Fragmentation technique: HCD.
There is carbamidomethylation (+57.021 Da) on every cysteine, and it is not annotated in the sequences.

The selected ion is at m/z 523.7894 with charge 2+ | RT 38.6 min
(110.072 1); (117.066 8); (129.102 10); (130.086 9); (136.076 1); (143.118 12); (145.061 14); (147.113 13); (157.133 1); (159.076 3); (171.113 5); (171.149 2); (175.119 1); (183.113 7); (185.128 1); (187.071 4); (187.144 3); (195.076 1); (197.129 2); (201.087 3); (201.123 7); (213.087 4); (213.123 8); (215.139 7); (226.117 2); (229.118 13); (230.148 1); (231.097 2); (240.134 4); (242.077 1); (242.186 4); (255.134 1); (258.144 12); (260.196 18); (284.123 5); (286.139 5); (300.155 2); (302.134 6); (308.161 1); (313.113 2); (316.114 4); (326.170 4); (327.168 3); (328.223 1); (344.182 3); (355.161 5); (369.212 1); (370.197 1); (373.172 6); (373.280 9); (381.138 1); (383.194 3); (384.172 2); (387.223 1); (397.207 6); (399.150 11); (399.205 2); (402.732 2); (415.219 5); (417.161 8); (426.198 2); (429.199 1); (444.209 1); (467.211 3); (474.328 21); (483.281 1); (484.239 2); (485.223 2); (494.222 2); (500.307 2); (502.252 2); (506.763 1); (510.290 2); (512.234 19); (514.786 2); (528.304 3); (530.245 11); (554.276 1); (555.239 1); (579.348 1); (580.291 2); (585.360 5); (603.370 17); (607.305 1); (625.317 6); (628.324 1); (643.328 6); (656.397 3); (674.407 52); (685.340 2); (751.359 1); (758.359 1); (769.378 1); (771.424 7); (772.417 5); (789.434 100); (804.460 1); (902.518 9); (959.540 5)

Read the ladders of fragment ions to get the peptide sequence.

From precursor m/z 523.7894 and charge 2+, the neutral mass comes to 1045.564 Da.

From a start of water plus a proton (19.018), the y ions read from the C-terminal end:
y1 147.113: +128.095 = K
y2 260.196: +113.083 = L/I
y3 373.280: +113.084 = L/I
y4 474.328: +101.048 = T
y5 603.370: +129.042 = E
y6 674.407: +71.037 = A
y7 789.434: +115.027 = D
y8 902.518: +113.084 = L/I
y9 959.540: +57.022 = G
The whole peptide (MH+) lies 87.03 above the last y ion, matching S

With a proton (1.007) as the starting point, the b ladder from the N-terminus reads:
b2 145.061: +144.054 = tentatively G + S, order unknown
b3 258.144: +113.083 = L/I
b4 373.172: +115.028 = D
b5 444.209: +71.037 = A

Sequence matched: SGLDAETLLK (theoretical mass 1045.566 Da). Caveat: nothing in these steps tells L from I.

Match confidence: firm
Fragment assignments:
- y1 +K, 147.113
- y2 +L, 260.196
- y3 +L, 373.280
- y4 +T, 474.328
- y5 +E, 603.370
- y6 +A, 674.407
- y7 +D, 789.434
- y8 +L, 902.518
- y9 +G, 959.540
- b2 +SG, 145.061
- b3 +L, 258.144
- b4 +D, 373.172
- b5 +A, 444.209
- y1-H2O, 129.102
- y1-NH3, 130.086
- y2-H2O, 242.186
- y5-H2O, 585.360
- y6-H2O, 656.397
- y7-H2O, 771.424
- b3-H2O, 240.134
- b4-H2O, 355.161
- b5-H2O, 426.198
- b6-H2O, 555.239
- b8-H2O, 769.378
- a2, 117.066
- a3, 230.148
- prec-H2O++, 514.786
- internal GL-CO, 143.118
- internal DA-CO, 159.076
- internal GL, 171.113
- internal DA, 187.071
- internal TL-CO, 187.144
- internal TL-H2O, 197.129
- internal AE, 201.087
- internal LD-CO, 201.123
- internal ET-H2O, 213.087
- internal TL, 215.139
- internal LD, 229.118
- internal ET, 231.097
- internal AET-H2O, 284.123
- internal GLD, 286.139
- internal LDA, 300.155
- internal AET, 302.134
- internal DAE, 316.114
- internal ETL-H2O, 326.170
- internal TLL, 328.223
- internal ETL, 344.182
- internal AETL, 415.219
- internal DAET, 417.161
- internal LDAE, 429.199